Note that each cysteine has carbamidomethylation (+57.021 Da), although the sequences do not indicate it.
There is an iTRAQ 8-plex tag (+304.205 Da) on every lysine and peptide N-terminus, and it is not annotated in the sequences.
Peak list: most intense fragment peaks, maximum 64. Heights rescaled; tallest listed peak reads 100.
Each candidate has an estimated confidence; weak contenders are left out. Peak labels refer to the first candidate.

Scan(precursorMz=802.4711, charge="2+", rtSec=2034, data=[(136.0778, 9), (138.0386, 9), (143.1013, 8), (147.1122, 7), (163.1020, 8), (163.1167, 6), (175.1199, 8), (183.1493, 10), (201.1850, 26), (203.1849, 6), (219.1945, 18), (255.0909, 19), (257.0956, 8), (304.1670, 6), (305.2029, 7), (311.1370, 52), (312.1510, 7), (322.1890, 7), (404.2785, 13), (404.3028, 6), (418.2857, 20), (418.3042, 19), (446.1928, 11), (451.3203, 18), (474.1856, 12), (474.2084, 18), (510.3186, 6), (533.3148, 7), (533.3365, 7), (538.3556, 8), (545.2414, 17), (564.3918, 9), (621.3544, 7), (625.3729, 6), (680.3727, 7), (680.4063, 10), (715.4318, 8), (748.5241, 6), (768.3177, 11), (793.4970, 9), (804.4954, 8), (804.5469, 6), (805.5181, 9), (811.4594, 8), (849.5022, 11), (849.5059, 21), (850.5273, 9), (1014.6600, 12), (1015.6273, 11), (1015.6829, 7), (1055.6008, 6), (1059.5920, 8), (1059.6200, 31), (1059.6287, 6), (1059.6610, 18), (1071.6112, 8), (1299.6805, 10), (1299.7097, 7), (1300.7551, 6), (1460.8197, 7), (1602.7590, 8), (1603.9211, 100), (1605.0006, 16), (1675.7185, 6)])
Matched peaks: {"1603.9211": "p", "451.3203": "y1", "404.2785": "b1", "1071.6112": "y6", "811.4594": "y4", "538.3556": "y2", "533.3148": "b2", "625.3729": "y3"}
Possible sequences: {"VEFLWSSK": "fairly high, 90%"}
Molecular formula: C62[13C]14H118N16[15N]2O19
Explained intensity: 21%
Bond coverage: 6 of 7
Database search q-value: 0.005
Source protein: tyrosine--tRNA ligase (Ahy_A02g005636, A0A445E7G1)
Organism: Arachis hypogaea
Precursor neutral mass: 1602.928 Da

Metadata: Species: Arachis hypogaea. The sample: run type: fraction series; material: shell; extract: high-pH reversed-phase peptide fraction; itraq channels: mixed treatment conditions. Proteolysis was carried out with trypsin. Data acquired on TripleTOF 5600.